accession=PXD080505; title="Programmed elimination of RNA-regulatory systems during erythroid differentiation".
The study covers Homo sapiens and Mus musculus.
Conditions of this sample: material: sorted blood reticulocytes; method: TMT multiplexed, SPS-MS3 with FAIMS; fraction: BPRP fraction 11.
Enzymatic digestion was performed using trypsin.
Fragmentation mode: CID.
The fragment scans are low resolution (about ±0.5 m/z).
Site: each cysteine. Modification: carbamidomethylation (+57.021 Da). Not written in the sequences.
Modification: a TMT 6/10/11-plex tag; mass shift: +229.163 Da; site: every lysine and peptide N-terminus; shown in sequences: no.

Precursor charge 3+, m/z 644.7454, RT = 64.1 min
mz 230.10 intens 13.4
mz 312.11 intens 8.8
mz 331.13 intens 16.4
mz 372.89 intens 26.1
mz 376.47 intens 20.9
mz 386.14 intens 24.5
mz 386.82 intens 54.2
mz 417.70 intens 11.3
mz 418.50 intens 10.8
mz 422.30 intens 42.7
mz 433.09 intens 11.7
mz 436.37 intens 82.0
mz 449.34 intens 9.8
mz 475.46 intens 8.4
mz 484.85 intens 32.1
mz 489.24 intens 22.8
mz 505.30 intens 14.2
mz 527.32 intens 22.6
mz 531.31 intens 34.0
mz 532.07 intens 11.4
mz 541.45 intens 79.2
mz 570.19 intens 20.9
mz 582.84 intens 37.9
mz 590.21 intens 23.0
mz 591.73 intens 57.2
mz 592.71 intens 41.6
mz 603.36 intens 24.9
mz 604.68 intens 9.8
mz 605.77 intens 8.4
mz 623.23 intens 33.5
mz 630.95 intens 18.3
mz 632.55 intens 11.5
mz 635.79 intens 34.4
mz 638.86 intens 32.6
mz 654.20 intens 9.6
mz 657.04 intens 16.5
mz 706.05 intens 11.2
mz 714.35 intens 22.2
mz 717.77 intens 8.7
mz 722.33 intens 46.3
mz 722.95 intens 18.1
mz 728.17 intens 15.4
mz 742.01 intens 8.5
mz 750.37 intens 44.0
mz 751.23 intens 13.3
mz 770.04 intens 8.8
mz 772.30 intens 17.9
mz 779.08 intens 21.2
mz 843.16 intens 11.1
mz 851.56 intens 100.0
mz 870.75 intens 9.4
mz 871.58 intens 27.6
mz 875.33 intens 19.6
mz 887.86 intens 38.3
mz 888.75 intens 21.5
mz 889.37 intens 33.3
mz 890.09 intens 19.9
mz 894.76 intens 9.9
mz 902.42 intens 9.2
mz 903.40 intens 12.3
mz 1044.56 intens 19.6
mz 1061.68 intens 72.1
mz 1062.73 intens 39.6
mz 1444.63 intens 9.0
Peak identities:
- 489.24: y2 +IK
- 603.36: y3 +N
- 750.37: y4 +F
- 851.56: y5 +T
- 1061.68: y7 +PL
- 531.31: y7(2+)
- 386.82: b3(2+) +KGQ
- 871.58: b4 +V
- 436.37: b4(2+)
- 484.85: b5(2+) +P
- 541.45: b6(2+) +L
- 591.73: b7(2+) +T
- 722.33: b9(2+) +FN
- 779.08: b10(2+) +I
- 582.84: b7-18(2+)
- 770.04: b10-18(2+)
- 638.86: precursor-18(3+)
- 751.23: y4 isotope
- 1062.73: y7 isotope
ID: KGQVPLTFNIK
Probability correct: 99%
Mods: only the fixed ones
Formula: C82[13C]12H157N18[15N]3O21
Calculated mass: 1931.2177 Da
Precursor mass error: -1.7 ppm
Share of listed intensity explained: 51%
Bonds covered: 8 of 10
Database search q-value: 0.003
Protein: Terminal uridylyltransferase 7 (Tut7, Q5BLK4)
Residues: 534-544
Organism: Mus musculus
Order taken from the database: K1-Q3